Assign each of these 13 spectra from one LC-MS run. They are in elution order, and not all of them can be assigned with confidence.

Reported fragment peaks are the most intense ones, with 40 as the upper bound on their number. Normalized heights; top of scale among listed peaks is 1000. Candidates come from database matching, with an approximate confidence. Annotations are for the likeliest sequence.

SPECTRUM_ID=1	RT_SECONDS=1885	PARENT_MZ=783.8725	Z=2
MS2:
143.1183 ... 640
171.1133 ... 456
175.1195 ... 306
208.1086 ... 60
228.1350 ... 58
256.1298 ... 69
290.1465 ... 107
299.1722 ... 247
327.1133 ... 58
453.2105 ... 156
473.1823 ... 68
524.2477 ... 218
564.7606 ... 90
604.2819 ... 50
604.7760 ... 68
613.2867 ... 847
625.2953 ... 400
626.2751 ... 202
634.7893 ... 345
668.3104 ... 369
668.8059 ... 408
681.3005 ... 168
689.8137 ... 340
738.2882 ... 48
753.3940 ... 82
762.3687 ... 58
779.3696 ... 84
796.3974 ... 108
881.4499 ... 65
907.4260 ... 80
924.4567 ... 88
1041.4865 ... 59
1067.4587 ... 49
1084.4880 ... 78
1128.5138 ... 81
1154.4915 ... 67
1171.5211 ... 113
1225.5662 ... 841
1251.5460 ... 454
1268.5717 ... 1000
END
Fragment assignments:
175.1195 y1 +R
290.1465 y2 +D
453.2105 y3 +Y
524.2477 y4 +A
625.2953 y5 +T
796.3974 y6 +K[Carbamyl]
924.4567 y7 +Q
1084.4880 y8 +C[Carbamidomethyl]
1171.5211 y9 +S
1268.5717 y10 +P
634.7893 y10++
171.1133 b2 +AV
299.1722 b3 +Q
779.3696 y6-NH3
907.4260 y7-NH3
1067.4587 y8-NH3
1154.4915 y9-NH3
1251.5460 y10-NH3
626.2751 y10-NH3++
689.8137 y11-H2O++
143.1183 a2
228.1350 int VQ
473.1823 int QPSC[Carbamidomethyl]
Best candidate: AVQPSC[Carbamidomethyl]QK[Carbamyl]TAYDR (prob. 0.90)
Modified residues: carbamidomethylation on C6 and carbamylation on K8
Cleavages seen: 11 of 12
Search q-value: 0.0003

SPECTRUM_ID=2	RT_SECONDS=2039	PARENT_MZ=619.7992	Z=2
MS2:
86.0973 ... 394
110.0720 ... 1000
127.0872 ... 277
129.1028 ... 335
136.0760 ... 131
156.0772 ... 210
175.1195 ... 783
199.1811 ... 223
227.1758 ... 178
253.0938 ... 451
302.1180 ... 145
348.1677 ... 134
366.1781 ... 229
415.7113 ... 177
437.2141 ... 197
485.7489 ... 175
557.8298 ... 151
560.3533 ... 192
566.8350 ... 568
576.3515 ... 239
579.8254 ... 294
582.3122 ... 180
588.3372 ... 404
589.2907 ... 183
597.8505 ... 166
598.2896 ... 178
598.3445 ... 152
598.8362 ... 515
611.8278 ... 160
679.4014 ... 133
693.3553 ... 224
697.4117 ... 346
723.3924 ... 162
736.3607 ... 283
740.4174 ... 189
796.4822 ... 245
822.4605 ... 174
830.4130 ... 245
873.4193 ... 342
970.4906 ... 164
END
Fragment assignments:
175.1195 y1 +R
736.3607 y6
873.4193 y7 +H
437.2141 y7++
253.0938 b2 +HD
366.1781 b3 +I
348.1677 b3-H2O
86.0973 L/I immonium
110.0720 H immonium
Best candidate: HDIHGAMK[Carbamyl]MR (prob. 0.35)

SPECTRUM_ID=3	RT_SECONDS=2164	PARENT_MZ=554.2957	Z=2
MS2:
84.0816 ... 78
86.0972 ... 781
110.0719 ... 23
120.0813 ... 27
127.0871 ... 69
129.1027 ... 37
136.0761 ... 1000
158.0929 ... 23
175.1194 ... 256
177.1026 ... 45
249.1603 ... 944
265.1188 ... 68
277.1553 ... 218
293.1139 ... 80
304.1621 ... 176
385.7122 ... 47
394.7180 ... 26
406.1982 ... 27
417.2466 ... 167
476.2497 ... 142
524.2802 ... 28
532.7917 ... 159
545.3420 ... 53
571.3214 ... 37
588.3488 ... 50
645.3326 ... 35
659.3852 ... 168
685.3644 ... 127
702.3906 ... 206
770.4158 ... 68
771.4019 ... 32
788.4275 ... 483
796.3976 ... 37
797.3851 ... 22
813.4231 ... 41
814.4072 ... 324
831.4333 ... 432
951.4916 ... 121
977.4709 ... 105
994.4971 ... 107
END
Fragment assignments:
175.1194 y1 +R
304.1621 y2 +E
417.2466 y3 +I
588.3488 y4 +K[Carbamyl]
702.3906 y5 +N
831.4333 y6 +E
994.4971 y7 +Y
277.1553 b2 +LY
406.1982 b3 +E
158.0929 y1-NH3
571.3214 y4-NH3
685.3644 y5-NH3
813.4231 y6-H2O
814.4072 y6-NH3
977.4709 y7-NH3
249.1603 a2
265.1188 int YE-CO
293.1139 int YE
86.0972 L/I immonium
136.0761 Y immonium
Best candidate: LYENK[Carbamyl]IER (prob. 0.90)
Modified residues: carbamylation on K5
Cleavages seen: 7 of 7
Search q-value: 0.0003

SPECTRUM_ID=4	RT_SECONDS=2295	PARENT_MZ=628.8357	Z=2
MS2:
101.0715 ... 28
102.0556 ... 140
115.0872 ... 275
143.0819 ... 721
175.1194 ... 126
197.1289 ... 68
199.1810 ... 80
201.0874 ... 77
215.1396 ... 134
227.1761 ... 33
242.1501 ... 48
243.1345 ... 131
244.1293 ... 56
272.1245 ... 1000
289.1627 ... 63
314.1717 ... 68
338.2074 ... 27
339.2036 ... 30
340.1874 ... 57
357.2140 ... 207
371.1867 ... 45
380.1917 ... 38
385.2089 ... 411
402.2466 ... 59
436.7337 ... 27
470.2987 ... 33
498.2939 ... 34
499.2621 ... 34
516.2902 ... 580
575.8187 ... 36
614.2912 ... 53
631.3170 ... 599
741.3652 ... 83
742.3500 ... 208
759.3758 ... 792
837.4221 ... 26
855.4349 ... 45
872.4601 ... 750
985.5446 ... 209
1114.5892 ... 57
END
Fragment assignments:
175.1194 y1 +R
289.1627 y2 +N
402.2466 y3 +L
516.2902 y4 +N
631.3170 y5 +N[Deamidated]
759.3758 y6 +Q
380.1917 y6++
872.4601 y7 +I
436.7337 y7++
985.5446 y8 +I
1114.5892 y9 +E
143.0819 b2 +AA
272.1245 b3 +E
385.2089 b4 +I
498.2939 b5 +I
499.2621 y4-NH3
614.2912 y5-NH3
742.3500 y6-NH3
115.0872 a2
244.1293 a3
357.2140 a4
470.2987 a5
199.1810 int II-CO
201.0874 int AE
215.1396 int EI-CO
227.1761 int II
242.1501 int IQ
243.1345 int EI
314.1717 int AEI
101.0715 Q immonium
102.0556 E immonium
Best candidate: AAEIIQN[Deamidated]NLNR (prob. 0.98)
Modified residues: deamidation on N7
Cleavages seen: 9 of 10
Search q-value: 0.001

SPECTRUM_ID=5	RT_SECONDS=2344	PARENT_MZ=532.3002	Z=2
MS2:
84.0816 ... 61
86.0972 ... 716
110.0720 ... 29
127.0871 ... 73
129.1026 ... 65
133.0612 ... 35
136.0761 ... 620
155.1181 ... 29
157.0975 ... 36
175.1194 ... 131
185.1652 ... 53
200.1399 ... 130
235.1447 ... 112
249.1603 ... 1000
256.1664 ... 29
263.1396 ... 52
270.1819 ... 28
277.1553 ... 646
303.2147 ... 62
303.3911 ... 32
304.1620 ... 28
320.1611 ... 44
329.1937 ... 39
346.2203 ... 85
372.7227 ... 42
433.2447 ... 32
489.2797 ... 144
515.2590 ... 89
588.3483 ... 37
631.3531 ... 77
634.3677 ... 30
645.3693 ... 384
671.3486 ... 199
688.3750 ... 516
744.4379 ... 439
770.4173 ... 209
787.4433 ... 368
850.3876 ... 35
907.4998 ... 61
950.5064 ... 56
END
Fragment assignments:
175.1194 y1 +R
346.2203 y2 +K[Carbamyl]
631.3531 y5 +VGE
688.3750 y6 +G
787.4433 y7 +V
950.5064 y8 +Y
277.1553 b2 +IY
433.2447 b4 +VG
329.1937 y2-NH3
515.2590 y4-NH3
671.3486 y6-NH3
770.4173 y7-NH3
249.1603 a2
129.1026 int VG-CO
157.0975 int VG
235.1447 int YV-CO
256.1664 int VGV
263.1396 int YV
320.1611 int YVG
86.0972 L/I immonium
136.0761 Y immonium
Best candidate: IYVGVGEK[Carbamyl]R (prob. 0.90)
Modified residues: carbamylation on K8
Cleavages seen: 6 of 8

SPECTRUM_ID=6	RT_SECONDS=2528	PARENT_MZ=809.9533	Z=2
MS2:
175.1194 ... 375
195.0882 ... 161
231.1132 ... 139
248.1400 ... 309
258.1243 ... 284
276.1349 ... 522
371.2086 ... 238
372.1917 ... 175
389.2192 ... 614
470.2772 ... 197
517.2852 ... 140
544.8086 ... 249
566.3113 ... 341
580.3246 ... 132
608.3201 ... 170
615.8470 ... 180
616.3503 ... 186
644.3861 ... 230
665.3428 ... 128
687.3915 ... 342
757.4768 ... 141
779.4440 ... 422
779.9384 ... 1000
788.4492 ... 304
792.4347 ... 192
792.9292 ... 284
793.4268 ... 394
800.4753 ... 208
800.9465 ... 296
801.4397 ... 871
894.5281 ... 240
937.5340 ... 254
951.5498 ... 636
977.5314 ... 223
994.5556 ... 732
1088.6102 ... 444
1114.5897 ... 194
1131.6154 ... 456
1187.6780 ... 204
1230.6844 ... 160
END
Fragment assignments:
175.1194 y1 +R
517.2852 y4 +NGK[Carbamyl]
616.3503 y5 +V
687.3915 y6 +A
800.4753 y7 +I
937.5340 y8 +H
994.5556 y9 +G
1131.6154 y10 +H
566.3113 y10++
1230.6844 y11 +V
615.8470 y11++
276.1349 b2 +QF
389.2192 b3 +I
977.5314 y9-NH3
1114.5897 y10-NH3
258.1243 b2-H2O
371.2086 b3-H2O
372.1917 b3-NH3
470.2772 b4-H2O
608.3201 b5-NH3
665.3428 b6-NH3
248.1400 a2
800.9465 prec-H2O++
801.4397 prec-NH3++
195.0882 int HG
Best candidate: QFIVHGHIAVNGK[Carbamyl]R (prob. 0.85)
Modified residues: carbamylation on K13
Cleavages seen: 10 of 13
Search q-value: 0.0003

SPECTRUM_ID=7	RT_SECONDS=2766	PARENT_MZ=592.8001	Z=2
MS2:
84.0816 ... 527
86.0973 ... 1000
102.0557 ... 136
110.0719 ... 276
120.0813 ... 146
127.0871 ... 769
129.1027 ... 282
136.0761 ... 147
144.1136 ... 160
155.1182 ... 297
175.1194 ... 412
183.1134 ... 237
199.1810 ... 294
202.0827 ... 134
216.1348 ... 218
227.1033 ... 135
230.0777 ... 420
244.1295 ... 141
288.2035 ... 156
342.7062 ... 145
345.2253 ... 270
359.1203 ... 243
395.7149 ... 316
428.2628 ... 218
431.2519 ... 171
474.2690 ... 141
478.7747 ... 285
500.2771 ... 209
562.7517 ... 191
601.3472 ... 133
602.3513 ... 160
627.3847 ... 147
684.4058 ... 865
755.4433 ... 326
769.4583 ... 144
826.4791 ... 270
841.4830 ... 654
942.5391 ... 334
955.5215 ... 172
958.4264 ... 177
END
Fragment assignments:
175.1194 y1 +R
288.2035 y2 +L
474.2690 y3 +E[Carbamidomethyl]
684.4058 y5 +PL
342.7062 y5++
755.4433 y6 +A
826.4791 y7 +A
955.5215 y8 +E
230.0777 b2 +ND
359.1203 b3 +E
202.0827 a2
86.0973 L/I immonium
102.0557 E immonium
Best candidate: NDEAAPLE[Carbamidomethyl]LR (prob. 0.75)

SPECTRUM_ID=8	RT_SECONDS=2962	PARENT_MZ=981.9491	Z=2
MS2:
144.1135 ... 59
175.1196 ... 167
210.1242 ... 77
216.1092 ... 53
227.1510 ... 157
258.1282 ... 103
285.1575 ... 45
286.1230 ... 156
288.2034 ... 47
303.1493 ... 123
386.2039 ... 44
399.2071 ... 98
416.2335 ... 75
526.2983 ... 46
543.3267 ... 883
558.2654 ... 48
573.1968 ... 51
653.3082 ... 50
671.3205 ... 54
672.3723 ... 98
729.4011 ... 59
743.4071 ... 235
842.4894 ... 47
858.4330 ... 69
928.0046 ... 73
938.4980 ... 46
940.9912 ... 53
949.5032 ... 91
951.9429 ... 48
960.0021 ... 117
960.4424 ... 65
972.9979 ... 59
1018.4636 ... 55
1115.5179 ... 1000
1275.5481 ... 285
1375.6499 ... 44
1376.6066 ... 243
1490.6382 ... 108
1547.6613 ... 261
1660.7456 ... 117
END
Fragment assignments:
175.1196 y1 +R
288.2034 y2 +I
543.3267 y5 +PGT
672.3723 y6 +E
743.4071 y7 +A
858.4330 y8 +D
1018.4636 y9 +C[Carbamidomethyl]
1115.5179 y10 +P
558.2654 y10++
1275.5481 y11 +C[Carbamidomethyl]
1376.6066 y12 +T
1490.6382 y13 +N
1547.6613 y14 +G
1660.7456 y15 +L
303.1493 b2 +K[Carbamyl]M
416.2335 b3 +L
526.2983 y5-NH3
286.1230 b2-NH3
399.2071 b3-NH3
671.3205 b6-NH3
144.1135 a1
285.1575 int LGN
386.2039 int LGNT
573.1968 int PC[Carbamidomethyl]DAE
Best candidate: K[Carbamyl]MLGNTC[Carbamidomethyl]PC[Carbamidomethyl]DAEPGTIR (prob. 0.45); [Carbamyl]-KMLGNTC[Carbamidomethyl]PC[Carbamidomethyl]DAEPGTIR (prob. 0.40)
Too few site-determining ions to place the modification firmly.

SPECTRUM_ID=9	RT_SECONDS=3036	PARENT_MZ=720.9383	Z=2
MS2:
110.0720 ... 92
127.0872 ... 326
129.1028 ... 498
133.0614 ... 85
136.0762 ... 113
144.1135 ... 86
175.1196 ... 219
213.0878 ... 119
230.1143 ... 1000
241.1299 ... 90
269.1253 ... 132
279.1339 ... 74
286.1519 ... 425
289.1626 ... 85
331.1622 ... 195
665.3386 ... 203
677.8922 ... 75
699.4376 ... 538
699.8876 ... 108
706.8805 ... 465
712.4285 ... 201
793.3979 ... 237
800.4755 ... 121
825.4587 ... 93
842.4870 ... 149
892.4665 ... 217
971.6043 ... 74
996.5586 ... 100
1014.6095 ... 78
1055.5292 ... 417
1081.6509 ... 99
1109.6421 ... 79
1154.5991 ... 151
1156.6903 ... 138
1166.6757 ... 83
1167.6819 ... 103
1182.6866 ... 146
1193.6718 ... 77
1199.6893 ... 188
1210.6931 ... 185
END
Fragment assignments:
175.1196 y1 +R
289.1626 y3 +GG
800.4755 y7
1014.6095 y9 +TI
1199.6893 y11 +GQ
712.4285 prec-NH3++
Best candidate: KIGQTIIQK[Carbamyl]VGGR (prob. 0.40)

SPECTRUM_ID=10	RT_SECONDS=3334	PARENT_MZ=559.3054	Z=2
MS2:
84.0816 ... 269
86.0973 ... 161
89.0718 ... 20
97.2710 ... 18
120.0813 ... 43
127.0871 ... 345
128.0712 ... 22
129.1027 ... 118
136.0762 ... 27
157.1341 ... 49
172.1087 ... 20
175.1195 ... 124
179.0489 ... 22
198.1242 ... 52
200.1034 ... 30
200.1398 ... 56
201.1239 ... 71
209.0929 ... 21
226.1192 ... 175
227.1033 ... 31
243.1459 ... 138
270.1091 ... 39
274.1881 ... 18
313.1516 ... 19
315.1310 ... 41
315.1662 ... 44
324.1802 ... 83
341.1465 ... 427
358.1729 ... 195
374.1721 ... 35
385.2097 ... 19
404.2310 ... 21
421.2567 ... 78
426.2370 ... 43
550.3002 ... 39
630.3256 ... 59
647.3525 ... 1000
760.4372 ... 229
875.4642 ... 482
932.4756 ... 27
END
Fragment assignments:
175.1195 y1 +R
274.1881 y2 +V
421.2567 y3 +F
550.3002 y4 +E
647.3525 y5 +P
324.1802 y5++
760.4372 y6 +I
875.4642 y7 +D
243.1459 b2 +AK[Carbamyl]
358.1729 b3 +D
404.2310 y3-NH3
630.3256 y5-NH3
226.1192 b2-NH3
341.1465 b3-NH3
209.0929 int PE-H2O
227.1033 int PE
374.1721 int PEF
86.0973 L/I immonium
120.0813 F immonium
Best candidate: AK[Carbamyl]DIPEFVR (prob. 0.85)
Modified residues: carbamylation on K2
Cleavages seen: 7 of 8

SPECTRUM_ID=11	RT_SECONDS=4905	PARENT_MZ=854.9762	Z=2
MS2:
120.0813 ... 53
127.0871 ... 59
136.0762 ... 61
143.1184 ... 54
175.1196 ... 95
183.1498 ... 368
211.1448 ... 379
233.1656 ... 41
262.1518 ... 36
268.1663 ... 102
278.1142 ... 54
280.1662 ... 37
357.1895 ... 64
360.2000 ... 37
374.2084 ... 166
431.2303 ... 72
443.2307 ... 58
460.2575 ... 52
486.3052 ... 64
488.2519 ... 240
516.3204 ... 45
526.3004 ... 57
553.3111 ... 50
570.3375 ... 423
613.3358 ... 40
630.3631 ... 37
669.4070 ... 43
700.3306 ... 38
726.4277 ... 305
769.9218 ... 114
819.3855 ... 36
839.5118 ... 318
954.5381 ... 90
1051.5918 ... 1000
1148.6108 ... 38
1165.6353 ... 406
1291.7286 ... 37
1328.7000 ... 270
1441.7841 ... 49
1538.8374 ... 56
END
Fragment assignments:
175.1196 y1 +R
360.2000 y3 +GQ
570.3375 y5 +PL
669.4070 y6 +V
726.4277 y7 +G
839.5118 y8 +I
954.5381 y9 +D
1051.5918 y10 +P
526.3004 y10++
1165.6353 y11 +N
1328.7000 y12 +Y
1441.7841 y13 +L
1538.8374 y14 +P
769.9218 y14++
268.1663 b3 +GIP
553.3111 y5-NH3
1148.6108 y11-NH3
143.1184 a2
183.1498 int IP-CO
211.1448 int IP
278.1142 int YN
374.2084 int PLY
488.2519 int PLYN
700.3306 int PLYNPD
136.0762 Y immonium
Best candidate: GIPLYNPDIGVPLGQR (prob. 0.99)
Modified residues: none
Cleavages seen: 12 of 15
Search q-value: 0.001

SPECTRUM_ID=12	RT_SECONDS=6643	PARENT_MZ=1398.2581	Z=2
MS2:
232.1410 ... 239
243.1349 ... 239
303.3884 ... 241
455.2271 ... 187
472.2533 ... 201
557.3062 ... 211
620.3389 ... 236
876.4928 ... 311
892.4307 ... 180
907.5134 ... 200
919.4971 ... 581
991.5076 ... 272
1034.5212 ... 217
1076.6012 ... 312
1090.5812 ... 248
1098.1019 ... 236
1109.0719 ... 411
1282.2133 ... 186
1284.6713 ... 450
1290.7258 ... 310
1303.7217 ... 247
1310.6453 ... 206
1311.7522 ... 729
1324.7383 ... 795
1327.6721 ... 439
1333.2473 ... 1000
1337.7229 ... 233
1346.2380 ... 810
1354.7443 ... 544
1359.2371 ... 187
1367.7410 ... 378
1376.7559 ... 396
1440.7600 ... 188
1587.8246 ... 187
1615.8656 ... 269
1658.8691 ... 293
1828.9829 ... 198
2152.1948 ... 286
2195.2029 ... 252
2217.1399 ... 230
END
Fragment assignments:
907.5134 y8
Best candidate: LATQIGSN[Deamidated]LTGVLYVLDEPSIGLHQR (prob. 0.35); LATQ[Deamidated]IGSNLTGVLYVLDEPSIGLHQR (prob. 0.20)

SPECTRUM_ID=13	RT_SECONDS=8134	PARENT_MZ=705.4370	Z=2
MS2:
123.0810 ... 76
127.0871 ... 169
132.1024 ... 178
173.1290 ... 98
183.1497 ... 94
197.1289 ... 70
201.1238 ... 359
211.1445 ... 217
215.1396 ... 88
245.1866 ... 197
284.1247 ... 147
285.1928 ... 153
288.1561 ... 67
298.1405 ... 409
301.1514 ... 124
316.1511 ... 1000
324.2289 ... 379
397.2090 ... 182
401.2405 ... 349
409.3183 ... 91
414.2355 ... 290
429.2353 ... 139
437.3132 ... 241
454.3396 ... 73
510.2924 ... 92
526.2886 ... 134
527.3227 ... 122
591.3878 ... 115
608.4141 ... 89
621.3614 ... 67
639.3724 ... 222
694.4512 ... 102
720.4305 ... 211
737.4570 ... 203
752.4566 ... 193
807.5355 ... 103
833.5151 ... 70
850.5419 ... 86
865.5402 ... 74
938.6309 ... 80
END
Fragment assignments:
132.1024 y1 +I
245.1866 y2 +I
201.1238 b2 +IS
316.1511 b3 +D
429.2353 b4 +I
526.2886 b5 +P
639.3724 b6 +L
752.4566 b7 +L
865.5402 b8 +L
527.3227 y4-H2O
298.1405 b3-H2O
621.3614 b6-H2O
173.1290 a2
288.1561 a3
401.2405 a4
183.1497 int IP-CO
211.1445 int IP
285.1928 int LK[Carbamyl]
301.1514 int K[Carbamyl]E
324.2289 int IPL
414.2355 int LK[Carbamyl]E
437.3132 int IPLL
608.4141 int PLLLK[Carbamyl]
737.4570 int PLLLK[Carbamyl]E
Best candidate: ISDIPLLLK[Carbamyl]EII (prob. 0.90)
Modified residues: carbamylation on K9
Cleavages seen: 9 of 11
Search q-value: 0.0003

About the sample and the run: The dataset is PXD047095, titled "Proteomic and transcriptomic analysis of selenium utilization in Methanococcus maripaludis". Sample organism: Methanococcus maripaludis. Cell pellets lysed in urea/thiourea, reduced with DTT, alkylated with iodoacetamide, trypsin digested, ZipTip C18 desalted; nanoLC on Acclaim PepMap C18 with label-free DDA on a Q Exactive HF via NanoMate. Experimental condition: strain: JJ (DSM 2067); genome: CP026606; material: cells; medium: McSe medium. The protease used was trypsin. Precursor fragmentation: HCD.